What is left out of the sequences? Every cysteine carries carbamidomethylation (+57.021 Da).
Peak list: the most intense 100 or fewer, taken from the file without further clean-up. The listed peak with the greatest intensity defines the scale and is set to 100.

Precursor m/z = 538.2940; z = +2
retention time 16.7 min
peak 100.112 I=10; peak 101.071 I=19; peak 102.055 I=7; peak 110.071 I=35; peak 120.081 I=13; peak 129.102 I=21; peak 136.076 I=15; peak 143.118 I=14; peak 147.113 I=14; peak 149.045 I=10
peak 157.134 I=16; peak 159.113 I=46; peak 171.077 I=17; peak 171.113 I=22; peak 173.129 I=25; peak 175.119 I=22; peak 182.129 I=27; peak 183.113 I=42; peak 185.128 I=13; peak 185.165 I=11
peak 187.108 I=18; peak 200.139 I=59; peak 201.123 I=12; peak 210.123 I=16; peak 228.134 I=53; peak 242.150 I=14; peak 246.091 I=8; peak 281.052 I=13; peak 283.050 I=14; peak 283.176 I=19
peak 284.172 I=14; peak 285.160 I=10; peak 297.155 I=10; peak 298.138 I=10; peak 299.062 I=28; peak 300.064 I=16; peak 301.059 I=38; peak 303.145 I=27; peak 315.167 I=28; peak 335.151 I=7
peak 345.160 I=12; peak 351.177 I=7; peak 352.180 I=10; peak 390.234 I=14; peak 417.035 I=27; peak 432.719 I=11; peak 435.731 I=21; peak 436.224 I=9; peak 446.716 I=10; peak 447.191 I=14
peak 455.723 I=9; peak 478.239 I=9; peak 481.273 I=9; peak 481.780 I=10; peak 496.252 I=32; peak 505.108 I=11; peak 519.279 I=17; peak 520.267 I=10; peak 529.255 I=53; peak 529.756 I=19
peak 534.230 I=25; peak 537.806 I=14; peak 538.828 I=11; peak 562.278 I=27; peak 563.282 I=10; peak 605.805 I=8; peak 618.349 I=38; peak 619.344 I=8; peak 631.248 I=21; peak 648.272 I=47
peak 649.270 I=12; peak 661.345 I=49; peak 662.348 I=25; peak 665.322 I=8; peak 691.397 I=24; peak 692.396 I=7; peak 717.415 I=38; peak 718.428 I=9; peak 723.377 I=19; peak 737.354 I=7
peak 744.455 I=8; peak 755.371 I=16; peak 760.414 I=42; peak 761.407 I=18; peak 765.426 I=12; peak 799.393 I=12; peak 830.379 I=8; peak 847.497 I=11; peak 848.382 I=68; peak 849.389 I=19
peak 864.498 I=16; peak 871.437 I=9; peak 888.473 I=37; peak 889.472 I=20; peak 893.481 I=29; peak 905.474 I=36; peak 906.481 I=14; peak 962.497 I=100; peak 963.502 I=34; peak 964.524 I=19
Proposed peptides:
- IGGMVVEGSVK, probability 99%
PTMs: none | Chemical formula: C46H82N12O15S | Monoisotopic mass: 1074.5743 Da | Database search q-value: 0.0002 | Taxon: Vibrio cholerae | Residues the ladder does not order: G8-V10
Identified fragments: y1 at 147.11, y4 at 390.23, y5 at 519.28, y6 at 618.35, y7 at 717.42, y9 at 905.47, y10 at 962.50, b2 at 171.11, b3 at 228.13, y1-H2O at 129.10, b3-H2O at 210.12, a2 at 143.12, a3 at 200.14, internal-GGM at 246.09, internal-GGMV at 345.16, imm. E at 102.06, y9 13C at 906.48, y10 13C at 963.50

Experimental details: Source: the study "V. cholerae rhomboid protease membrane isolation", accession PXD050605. The material is from Vibrio cholerae O1 biovar El Tor str. N16961. Recorded for this sample: strain: N16961; material: membrane fraction; fraction: gel band 10. Digestion: trypsin. Instrument of acquisition: Orbitrap Fusion Lumos.